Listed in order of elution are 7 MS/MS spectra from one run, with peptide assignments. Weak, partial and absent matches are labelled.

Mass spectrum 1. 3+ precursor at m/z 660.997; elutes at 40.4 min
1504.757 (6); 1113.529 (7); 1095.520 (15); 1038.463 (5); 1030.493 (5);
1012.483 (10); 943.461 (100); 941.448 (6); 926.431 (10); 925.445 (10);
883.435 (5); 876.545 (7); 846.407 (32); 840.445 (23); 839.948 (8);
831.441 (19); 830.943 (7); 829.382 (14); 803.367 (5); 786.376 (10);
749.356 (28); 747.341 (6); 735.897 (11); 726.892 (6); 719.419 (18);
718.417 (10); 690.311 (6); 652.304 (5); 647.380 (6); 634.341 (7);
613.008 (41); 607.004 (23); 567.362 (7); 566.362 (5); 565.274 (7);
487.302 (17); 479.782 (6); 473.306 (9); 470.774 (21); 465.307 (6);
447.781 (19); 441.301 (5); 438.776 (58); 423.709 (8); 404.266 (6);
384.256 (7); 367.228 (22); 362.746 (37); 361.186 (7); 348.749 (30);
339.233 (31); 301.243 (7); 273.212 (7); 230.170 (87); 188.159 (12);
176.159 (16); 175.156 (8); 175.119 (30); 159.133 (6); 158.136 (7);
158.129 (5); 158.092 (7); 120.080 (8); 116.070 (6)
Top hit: (tmt)-HK(tmt)M(ox)S(ph)PPPSGFGER
Estimated probability: 99%
Next best: nothing close
Molecular formula: C78[13C]8H136N21[15N]2O26PS
Source protein: Isoform 2 of Ribonucleoprotein PTB-binding 1 (RAVER1, Q8IY67-2)
Residues: 614-626
Species: Homo sapiens
Measured neutral mass: 1979.969 Da
Ions assigned:
1504.757 (6) ?; 1113.529 (7) ?; 1095.520 (15) ?; 1038.463 (5) ?; 1030.493 (5) ?;
1012.483 (10) y(10)-H3PO4; 943.461 (100) y(9); 941.448 (6) ?; 926.431 (10) y(9)-NH3; 925.445 (10) y(9)-H2O;
883.435 (5) ?; 876.545 (7) ?; 846.407 (32) y(8); 840.445 (23) ?; 839.948 (8) ?;
831.441 (19) ?; 830.943 (7) ?; 829.382 (14) y(8)-NH3; 803.367 (5) ?; 786.376 (10) ?;
749.356 (28) y(7); 747.341 (6) ?; 735.897 (11) ?; 726.892 (6) ?; 719.419 (18) ?;
718.417 (10) ?; 690.311 (6) ?; 652.304 (5) y(6); 647.380 (6) ?; 634.341 (7) ?;
613.008 (41) ?; 607.004 (23) ?; 567.362 (7) ?; 566.362 (5) ?; 565.274 (7) y(5);
487.302 (17) ?; 479.782 (6) ?; 473.306 (9) ?; 470.774 (21) b(4)-H3PO4 2+; 465.307 (6) ?;
447.781 (19) ?; 441.301 (5) ?; 438.776 (58) ?; 423.709 (8) y(8) 2+; 404.266 (6) ?;
384.256 (7) ?; 367.228 (22) b(1); 362.746 (37) b(2) 2+; 361.186 (7) y(3); 348.749 (30) ?;
339.233 (31) a(1); 301.243 (7) ?; 273.212 (7) ?; 230.170 (87) cleaved tag; 188.159 (12) ?;
176.159 (16) ?; 175.156 (8) ?; 175.119 (30) y(1); 159.133 (6) ?; 158.136 (7) ?;
158.129 (5) ?; 158.092 (7) y(1)-NH3; 120.080 (8) Imm-F; 116.070 (6) ?

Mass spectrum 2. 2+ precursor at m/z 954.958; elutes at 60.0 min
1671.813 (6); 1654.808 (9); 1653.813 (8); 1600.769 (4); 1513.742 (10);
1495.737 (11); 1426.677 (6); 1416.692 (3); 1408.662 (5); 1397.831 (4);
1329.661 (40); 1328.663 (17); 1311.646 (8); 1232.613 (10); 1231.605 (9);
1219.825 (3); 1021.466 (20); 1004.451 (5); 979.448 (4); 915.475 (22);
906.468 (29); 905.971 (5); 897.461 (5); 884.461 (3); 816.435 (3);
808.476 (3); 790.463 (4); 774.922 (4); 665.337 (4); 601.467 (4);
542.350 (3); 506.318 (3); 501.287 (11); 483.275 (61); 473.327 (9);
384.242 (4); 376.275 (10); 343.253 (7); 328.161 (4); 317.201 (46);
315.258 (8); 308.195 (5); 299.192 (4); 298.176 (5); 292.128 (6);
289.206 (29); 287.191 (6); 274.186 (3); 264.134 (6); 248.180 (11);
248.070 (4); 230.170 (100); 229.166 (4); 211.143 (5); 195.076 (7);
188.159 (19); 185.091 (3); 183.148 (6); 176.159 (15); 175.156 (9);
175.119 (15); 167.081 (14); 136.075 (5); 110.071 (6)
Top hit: (tmt)-SPS(ph)PPLPLSC(cam)SNSTR
Estimated probability: 85%
Next best: nothing close
Molecular formula: C74[13C]4H131N21[15N]O29PS
Source protein: Coiled-coil domain-containing protein 34 (CCDC34, Q96HJ3)
Residues: 50-64
Species: Homo sapiens
Measured neutral mass: 1907.901 Da
Ions assigned:
1671.813 (6) ?; 1654.808 (9) ?; 1653.813 (8) ?; 1600.769 (4) ?; 1513.742 (10) ?;
1495.737 (11) ?; 1426.677 (6) ?; 1416.692 (3) ?; 1408.662 (5) ?; 1397.831 (4) ?;
1329.661 (40) ?; 1328.663 (17) y(12); 1311.646 (8) ?; 1232.613 (10) y(11) iso1; 1231.605 (9) y(11);
1219.825 (3) ?; 1021.466 (20) y(9); 1004.451 (5) y(9)-NH3; 979.448 (4) ?; 915.475 (22) ?;
906.468 (29) ?; 905.971 (5) precursor-H3PO4 2+; 897.461 (5) ?; 884.461 (3) ?; 816.435 (3) ?;
808.476 (3) ?; 790.463 (4) b(6)-H3PO4; 774.922 (4) ?; 665.337 (4) ?; 601.467 (4) ?;
542.350 (3) ?; 506.318 (3) ?; 501.287 (11) ?; 483.275 (61) b(3)-H3PO4; 473.327 (9) ?;
384.242 (4) ?; 376.275 (10) ?; 343.253 (7) ?; 328.161 (4) ?; 317.201 (46) b(1);
315.258 (8) ?; 308.195 (5) internal-PPL; 299.192 (4) ?; 298.176 (5) internal-PLS; 292.128 (6) ?;
289.206 (29) a(1); 287.191 (6) ?; 274.186 (3) ?; 264.134 (6) ?; 248.180 (11) ?;
248.070 (4) ?; 230.170 (100) cleaved tag; 229.166 (4) ?; 211.143 (5) ?; 195.076 (7) ?;
188.159 (19) ?; 185.091 (3) ?; 183.148 (6) ?; 176.159 (15) ?; 175.156 (9) ?;
175.119 (15) y(1); 167.081 (14) ?; 136.075 (5) ?; 110.071 (6) ?

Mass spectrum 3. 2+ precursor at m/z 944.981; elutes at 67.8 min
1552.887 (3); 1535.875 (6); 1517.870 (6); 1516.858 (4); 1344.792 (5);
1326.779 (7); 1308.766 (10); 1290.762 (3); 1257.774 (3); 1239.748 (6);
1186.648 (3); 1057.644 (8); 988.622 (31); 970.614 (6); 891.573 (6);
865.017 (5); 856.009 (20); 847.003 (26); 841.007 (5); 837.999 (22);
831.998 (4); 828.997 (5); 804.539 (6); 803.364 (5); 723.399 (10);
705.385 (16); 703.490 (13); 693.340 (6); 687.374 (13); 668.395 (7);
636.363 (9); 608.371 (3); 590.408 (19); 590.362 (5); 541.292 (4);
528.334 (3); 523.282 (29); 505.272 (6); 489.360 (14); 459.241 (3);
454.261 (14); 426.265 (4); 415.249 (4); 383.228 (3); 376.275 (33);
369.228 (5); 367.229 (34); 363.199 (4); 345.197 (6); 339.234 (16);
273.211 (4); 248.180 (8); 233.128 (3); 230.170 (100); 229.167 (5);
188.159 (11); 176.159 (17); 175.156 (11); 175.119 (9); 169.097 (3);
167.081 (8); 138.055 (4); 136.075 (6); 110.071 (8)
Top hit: (tmt)-HSS(ph)IS(ph)PSTLTLK(tmt)
Estimated probability: 90%
Next best: (tmt)-HS(ph)SIS(ph)PSTLTLK(tmt) (10%)
Molecular formula: C71[13C]8H137N17[15N]2O29P2
Source protein: Cyclin-dependent kinase 13 (CDK13, Q14004)
Residues: 435-446
Species: Homo sapiens
Measured neutral mass: 1887.947 Da
Ions assigned (top candidate):
1552.887 (3) ?; 1535.875 (6) ?; 1517.870 (6) ?; 1516.858 (4) ?; 1344.792 (5) ?;
1326.779 (7) ?; 1308.766 (10) ?; 1290.762 (3) ?; 1257.774 (3) ?; 1239.748 (6) ?;
1186.648 (3) ?; 1057.644 (8) y(8)-H3PO4; 988.622 (31) y(7); 970.614 (6) y(7)-H2O; 891.573 (6) y(6);
865.017 (5) ?; 856.009 (20) ?; 847.003 (26) ?; 841.007 (5) ?; 837.999 (22) ?;
831.998 (4) ?; 828.997 (5) ?; 804.539 (6) y(5); 803.364 (5) b(5)-H3PO4; 723.399 (10) ?;
705.385 (16) ?; 703.490 (13) y(4); 693.340 (6) ?; 687.374 (13) ?; 668.395 (7) ?;
636.363 (9) b(4)-H3PO4; 608.371 (3) ?; 590.408 (19) y(3); 590.362 (5) ?; 541.292 (4) ?;
528.334 (3) ?; 523.282 (29) b(3)-H3PO4; 505.272 (6) ?; 489.360 (14) y(2); 459.241 (3) ?;
454.261 (14) b(2); 426.265 (4) a(2); 415.249 (4) ?; 383.228 (3) ?; 376.275 (33) y(1);
369.228 (5) ?; 367.229 (34) b(1); 363.199 (4) ?; 345.197 (6) ?; 339.234 (16) a(1);
273.211 (4) ?; 248.180 (8) ?; 233.128 (3) ?; 230.170 (100) cleaved tag; 229.167 (5) ?;
188.159 (11) ?; 176.159 (17) ?; 175.156 (11) ?; 175.119 (9) ?; 169.097 (3) ?;
167.081 (8) ?; 138.055 (4) ?; 136.075 (6) ?; 110.071 (8) Imm-H

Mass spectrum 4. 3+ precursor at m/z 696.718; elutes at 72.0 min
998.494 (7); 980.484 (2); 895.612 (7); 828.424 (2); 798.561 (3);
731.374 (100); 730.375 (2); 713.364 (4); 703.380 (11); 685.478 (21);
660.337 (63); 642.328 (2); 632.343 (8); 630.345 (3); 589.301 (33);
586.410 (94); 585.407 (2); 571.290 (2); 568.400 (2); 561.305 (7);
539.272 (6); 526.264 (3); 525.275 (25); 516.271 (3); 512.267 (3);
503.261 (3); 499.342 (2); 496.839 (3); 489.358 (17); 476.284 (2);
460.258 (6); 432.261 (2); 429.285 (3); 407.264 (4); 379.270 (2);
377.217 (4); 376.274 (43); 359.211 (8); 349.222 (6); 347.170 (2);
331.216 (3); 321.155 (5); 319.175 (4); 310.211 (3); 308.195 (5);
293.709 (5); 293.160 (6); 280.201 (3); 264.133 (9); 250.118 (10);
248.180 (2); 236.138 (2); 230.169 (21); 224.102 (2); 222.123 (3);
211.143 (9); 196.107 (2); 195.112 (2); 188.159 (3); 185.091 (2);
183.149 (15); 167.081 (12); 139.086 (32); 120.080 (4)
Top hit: (tmt)-ETEAAPTS(ph)PPIVPLK(tmt)
Estimated probability: 85%
Next best: (tmt)-ETEAAPT(ph)SPPIVPLK(tmt) (15%)
Molecular formula: C86[13C]8H157N18[15N]2O30P
Source protein: KAT8 regulatory NSL complex subunit 1 (KANSL1, Q7Z3B3)
Residues: 1075-1089
Species: Homo sapiens
Measured neutral mass: 2087.132 Da
Ions assigned (top candidate):
998.494 (7) b(8)-H3PO4; 980.484 (2) ?; 895.612 (7) y(6); 828.424 (2) b(6); 798.561 (3) y(5);
731.374 (100) b(5); 730.375 (2) ?; 713.364 (4) b(5)-H2O; 703.380 (11) a(5); 685.478 (21) y(4);
660.337 (63) b(4); 642.328 (2) b(4)-H2O; 632.343 (8) a(4); 630.345 (3) ?; 589.301 (33) b(3);
586.410 (94) y(3); 585.407 (2) ?; 571.290 (2) b(3)-H2O; 568.400 (2) y(3)-H2O; 561.305 (7) a(3);
539.272 (6) ?; 526.264 (3) ?; 525.275 (25) ?; 516.271 (3) ?; 512.267 (3) ?;
503.261 (3) ?; 499.342 (2) ?; 496.839 (3) y(7) 2+; 489.358 (17) y(2); 476.284 (2) ?;
460.258 (6) b(2); 432.261 (2) a(2); 429.285 (3) ?; 407.264 (4) internal-PPIV; 379.270 (2) ?;
377.217 (4) ?; 376.274 (43) y(1); 359.211 (8) b(1); 349.222 (6) ?; 347.170 (2) ?;
331.216 (3) a(1); 321.155 (5) ?; 319.175 (4) ?; 310.211 (3) internal-PIV; 308.195 (5) internal-PPI;
293.709 (5) y(3) 2+; 293.160 (6) ?; 280.201 (3) ?; 264.133 (9) ?; 250.118 (10) ?;
248.180 (2) ?; 236.138 (2) ?; 230.169 (21) cleaved tag; 224.102 (2) ?; 222.123 (3) ?;
211.143 (9) internal-PI; 196.107 (2) ?; 195.112 (2) internal-PP; 188.159 (3) ?; 185.091 (2) ?;
183.149 (15) internal-PI-CO; 167.081 (12) ?; 139.086 (32) ?; 120.080 (4) ?

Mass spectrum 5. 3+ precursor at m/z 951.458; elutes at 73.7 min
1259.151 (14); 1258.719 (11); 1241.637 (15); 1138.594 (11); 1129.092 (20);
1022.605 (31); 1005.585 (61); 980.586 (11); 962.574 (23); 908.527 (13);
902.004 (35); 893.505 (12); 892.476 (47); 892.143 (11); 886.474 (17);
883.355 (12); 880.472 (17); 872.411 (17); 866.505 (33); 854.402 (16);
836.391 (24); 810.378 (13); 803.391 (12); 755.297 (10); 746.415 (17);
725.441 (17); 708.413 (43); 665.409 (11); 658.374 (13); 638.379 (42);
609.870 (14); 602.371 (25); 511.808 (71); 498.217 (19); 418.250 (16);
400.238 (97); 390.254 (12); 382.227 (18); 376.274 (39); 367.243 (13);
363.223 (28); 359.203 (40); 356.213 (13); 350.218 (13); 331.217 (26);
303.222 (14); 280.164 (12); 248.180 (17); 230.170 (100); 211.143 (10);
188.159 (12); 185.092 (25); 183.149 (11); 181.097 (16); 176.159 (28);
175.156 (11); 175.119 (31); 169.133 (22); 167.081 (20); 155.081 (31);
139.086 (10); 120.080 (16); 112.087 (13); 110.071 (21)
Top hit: (tmt)-TS(ph)PC(cam)QS(ph)PTISEGPVPSLPIRPSR
Estimated probability: 75%
Next best: (tmt)-TS(ph)PC(cam)QSPT(ph)ISEGPVPSLPIRPSR (20%)
Source protein: Synaptojanin-1 (SYNJ1, O43426)
Residues: 1048-1070
Species: Homo sapiens
Measured neutral mass: 2851.352 Da
Ions assigned (top candidate):
1259.151 (14) ?; 1258.719 (11) y(12)-NH3; 1241.637 (15) ?; 1138.594 (11) ?; 1129.092 (20) y(21)-H3PO4 2+;
1022.605 (31) y(9); 1005.585 (61) y(9)-NH3; 980.586 (11) ?; 962.574 (23) ?; 908.527 (13) y(8)-NH3;
902.004 (35) y(17) 2+; 893.505 (12) ?; 892.476 (47) ?; 892.143 (11) ?; 886.474 (17) ?;
883.355 (12) b(5); 880.472 (17) ?; 872.411 (17) ?; 866.505 (33) ?; 854.402 (16) ?;
836.391 (24) ?; 810.378 (13) ?; 803.391 (12) ?; 755.297 (10) b(4); 746.415 (17) y(14) 2+;
725.441 (17) y(6); 708.413 (43) y(6)-NH3; 665.409 (11) ?; 658.374 (13) ?; 638.379 (42) y(12) 2+;
609.870 (14) y(11) 2+; 602.371 (25) ?; 511.808 (71) y(9) 2+; 498.217 (19) b(2); 418.250 (16) ?;
400.238 (97) b(2)-H3PO4; 390.254 (12) ?; 382.227 (18) ?; 376.274 (39) ?; 367.243 (13) internal-PIR;
363.223 (28) y(6) 2+; 359.203 (40) y(3); 356.213 (13) ?; 350.218 (13) ?; 331.217 (26) b(1);
303.222 (14) a(1); 280.164 (12) ?; 248.180 (17) ?; 230.170 (100) cleaved tag; 211.143 (10) internal-LP;
188.159 (12) ?; 185.092 (25) internal-PS; 183.149 (11) internal-LP-CO; 181.097 (16) ?; 176.159 (28) ?;
175.156 (11) ?; 175.119 (31) y(1); 169.133 (22) ?; 167.081 (20) internal-PS-H2O; 155.081 (31) internal-GP;
139.086 (10) ?; 120.080 (16) ?; 112.087 (13) Imm-R-NH3; 110.071 (21) ?

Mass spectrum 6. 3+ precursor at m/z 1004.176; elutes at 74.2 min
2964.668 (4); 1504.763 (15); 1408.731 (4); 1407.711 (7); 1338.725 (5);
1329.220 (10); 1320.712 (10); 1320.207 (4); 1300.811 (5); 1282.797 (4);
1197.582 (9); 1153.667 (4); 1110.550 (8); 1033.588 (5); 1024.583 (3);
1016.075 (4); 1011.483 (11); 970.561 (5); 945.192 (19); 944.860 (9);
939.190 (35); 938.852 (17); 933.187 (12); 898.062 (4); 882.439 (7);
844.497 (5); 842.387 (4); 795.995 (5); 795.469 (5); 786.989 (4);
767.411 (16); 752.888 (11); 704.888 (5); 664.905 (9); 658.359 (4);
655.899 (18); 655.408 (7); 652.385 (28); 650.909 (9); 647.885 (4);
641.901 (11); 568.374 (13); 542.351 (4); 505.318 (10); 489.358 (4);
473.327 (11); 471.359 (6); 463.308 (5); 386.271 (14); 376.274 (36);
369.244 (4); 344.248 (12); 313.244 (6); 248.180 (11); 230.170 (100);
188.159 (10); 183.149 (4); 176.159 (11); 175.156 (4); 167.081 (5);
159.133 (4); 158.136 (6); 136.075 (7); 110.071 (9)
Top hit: (tmt)-RLS(ph)SAS(ph)TGK(tmt)PPLSVEDDFEK(tmt)
Estimated probability: 30%
Next best: (tmt)-RLSS(ph)AS(ph)TGK(tmt)PPLSVEDDFEK(tmt) (20%); (tmt)-RLS(ph)SAST(ph)GK(tmt)PPLSVEDDFEK(tmt) (20%); (tmt)-RLSS(ph)AST(ph)GK(tmt)PPLSVEDDFEK(tmt) (15%)
Measured neutral mass: 3009.506 Da
Ions assigned (top candidate):
2964.668 (4) ?; 1504.763 (15) y(11); 1408.731 (4) ?; 1407.711 (7) y(10); 1338.725 (5) ?;
1329.220 (10) ?; 1320.712 (10) ?; 1320.207 (4) ?; 1300.811 (5) ?; 1282.797 (4) ?;
1197.582 (9) y(8); 1153.667 (4) ?; 1110.550 (8) y(7); 1033.588 (5) ?; 1024.583 (3) ?;
1016.075 (4) ?; 1011.483 (11) y(6); 970.561 (5) ?; 945.192 (19) ?; 944.860 (9) ?;
939.190 (35) ?; 938.852 (17) ?; 933.187 (12) ?; 898.062 (4) ?; 882.439 (7) y(5);
844.497 (5) ?; 842.387 (4) ?; 795.995 (5) ?; 795.469 (5) ?; 786.989 (4) ?;
767.411 (16) y(4); 752.888 (11) y(11) 2+; 704.888 (5) b(9)-H3PO4 2+; 664.905 (9) ?; 658.359 (4) ?;
655.899 (18) ?; 655.408 (7) b(4)-H3PO4; 652.385 (28) y(3); 650.909 (9) ?; 647.885 (4) ?;
641.901 (11) ?; 568.374 (13) b(3)-H3PO4; 542.351 (4) ?; 505.318 (10) y(2); 489.358 (4) ?;
473.327 (11) ?; 471.359 (6) a(2); 463.308 (5) ?; 386.271 (14) b(1); 376.274 (36) y(1);
369.244 (4) ?; 344.248 (12) ?; 313.244 (6) ?; 248.180 (11) ?; 230.170 (100) cleaved tag;
188.159 (10) ?; 183.149 (4) ?; 176.159 (11) ?; 175.156 (4) ?; 167.081 (5) ?;
159.133 (4) ?; 158.136 (6) ?; 136.075 (7) ?; 110.071 (9) ?

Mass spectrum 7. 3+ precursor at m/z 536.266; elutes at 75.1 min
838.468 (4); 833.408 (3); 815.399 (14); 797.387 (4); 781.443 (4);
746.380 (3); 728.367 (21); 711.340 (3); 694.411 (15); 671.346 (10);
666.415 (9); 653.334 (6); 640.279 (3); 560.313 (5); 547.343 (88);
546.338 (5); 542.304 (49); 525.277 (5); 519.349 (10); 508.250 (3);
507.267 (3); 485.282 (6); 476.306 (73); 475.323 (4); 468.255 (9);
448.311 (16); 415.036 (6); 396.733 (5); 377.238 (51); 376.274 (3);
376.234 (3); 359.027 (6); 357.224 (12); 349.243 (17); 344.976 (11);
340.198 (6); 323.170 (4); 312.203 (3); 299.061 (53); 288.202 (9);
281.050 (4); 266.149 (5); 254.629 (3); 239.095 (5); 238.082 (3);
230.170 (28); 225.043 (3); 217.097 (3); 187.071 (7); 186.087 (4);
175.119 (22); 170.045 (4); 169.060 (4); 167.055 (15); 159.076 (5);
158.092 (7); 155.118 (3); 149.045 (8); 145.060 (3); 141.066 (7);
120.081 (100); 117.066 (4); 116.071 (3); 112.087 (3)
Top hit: (tmt)-FVAFSGEGQS(ph)LR
Estimated probability: 99%
Next best: nothing close
Molecular formula: C66[13C]4H109N17[15N]O23P
Source protein: Ubiquitin recognition factor in ER-associated degradation protein 1 (UFD1, Q92890)
Residues: 290-301
Species: Homo sapiens
Measured neutral mass: 1605.776 Da
Ions assigned:
838.468 (4) b(6); 833.408 (3) ?; 815.399 (14) y(8)-H3PO4; 797.387 (4) ?; 781.443 (4) b(5);
746.380 (3) ?; 728.367 (21) y(7)-H3PO4; 711.340 (3) ?; 694.411 (15) b(4); 671.346 (10) y(6)-H3PO4;
666.415 (9) a(4); 653.334 (6) ?; 640.279 (3) y(5); 560.313 (5) ?; 547.343 (88) b(3);
546.338 (5) ?; 542.304 (49) y(5)-H3PO4; 525.277 (5) ?; 519.349 (10) a(3); 508.250 (3) ?;
507.267 (3) ?; 485.282 (6) y(4)-H3PO4; 476.306 (73) b(2); 475.323 (4) ?; 468.255 (9) ?;
448.311 (16) a(2); 415.036 (6) ?; 396.733 (5) ?; 377.238 (51) b(1); 376.274 (3) ?;
376.234 (3) ?; 359.027 (6) ?; 357.224 (12) y(3)-H3PO4; 349.243 (17) a(1); 344.976 (11) ?;
340.198 (6) ?; 323.170 (4) ?; 312.203 (3) ?; 299.061 (53) ?; 288.202 (9) y(2);
281.050 (4) ?; 266.149 (5) ?; 254.629 (3) ?; 239.095 (5) ?; 238.082 (3) ?;
230.170 (28) cleaved tag; 225.043 (3) ?; 217.097 (3) ?; 187.071 (7) internal-GE; 186.087 (4) internal-GQ;
175.119 (22) y(1); 170.045 (4) ?; 169.060 (4) internal-GE-H2O; 167.055 (15) ?; 159.076 (5) internal-GE-CO;
158.092 (7) y(1)-NH3; 155.118 (3) ?; 149.045 (8) ?; 145.060 (3) internal-SG; 141.066 (7) ?;
120.081 (100) Imm-F; 117.066 (4) internal-SG-CO; 116.071 (3) ?; 112.087 (3) Imm-R-NH3

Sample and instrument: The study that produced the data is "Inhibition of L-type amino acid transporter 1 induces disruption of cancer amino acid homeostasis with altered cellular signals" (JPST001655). organism=Homo sapiens. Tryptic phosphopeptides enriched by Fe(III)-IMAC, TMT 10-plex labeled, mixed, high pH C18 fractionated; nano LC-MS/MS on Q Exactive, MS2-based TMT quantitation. Experimental condition: material: biliary tract cancer cells; strain: KKU-213; time: 30 min; extract: Fe(III)-IMAC phosphopeptide enrichment. Protein digestion was performed with trypsin. Data acquired on Q Exactive.